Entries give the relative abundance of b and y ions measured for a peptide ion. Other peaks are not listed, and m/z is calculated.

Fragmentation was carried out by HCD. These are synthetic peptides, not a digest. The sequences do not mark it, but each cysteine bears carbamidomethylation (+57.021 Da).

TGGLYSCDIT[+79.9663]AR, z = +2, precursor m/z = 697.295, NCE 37
159.076 24 b2
175.119 22 y1
216.098 100 b3
246.156 25 y2
540.254 5 y4
902.344 11 y7
967.419 96 b9
1065.407 6 y8